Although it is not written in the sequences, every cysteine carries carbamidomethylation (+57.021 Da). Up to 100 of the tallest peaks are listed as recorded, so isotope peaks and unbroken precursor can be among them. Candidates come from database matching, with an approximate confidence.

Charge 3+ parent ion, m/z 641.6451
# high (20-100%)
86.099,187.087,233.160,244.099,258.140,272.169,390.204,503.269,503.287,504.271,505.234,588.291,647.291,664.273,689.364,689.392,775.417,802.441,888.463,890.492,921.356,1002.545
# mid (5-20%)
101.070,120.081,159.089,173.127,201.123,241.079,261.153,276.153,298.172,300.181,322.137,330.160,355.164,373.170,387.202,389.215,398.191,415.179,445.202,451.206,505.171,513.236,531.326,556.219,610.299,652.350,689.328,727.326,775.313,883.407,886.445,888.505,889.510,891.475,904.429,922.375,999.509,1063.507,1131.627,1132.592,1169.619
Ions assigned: [(86.10, "immonium L/I"), (101.07, "immonium Q"), (120.08, "immonium F"), (159.09, "immonium W"), (187.09, "y3-NH3++"), (233.16, "a2+"), (258.14, "y2-H2O+"), (276.15, "y2+"), (373.17, "y3-NH3+"), (387.20, "internal SLW"), (389.22, "b3+"), (390.20, "y3+"), (503.29, "y4+"), (664.27, "b5+"), (689.36, "y5+"), (775.31, "b6-NH3+"), (802.44, "y6+"), (921.36, "b7+"), (1002.55, "y8+"), (1131.63, "y9+")]
Sequence: FLQDCQELSLWINEK [0.99]
Chemical formula: C86H131N21O27S
Error: -5.7 ppm
Share of listed intensity explained: 44%
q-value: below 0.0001

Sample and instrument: The sample was taken from Homo sapiens. Sample conditions: material: induced pluripotent stem cells; strain: 32R1-P32. Proteolytic enzyme: trypsin. Spectra were acquired on TripleTOF 5600.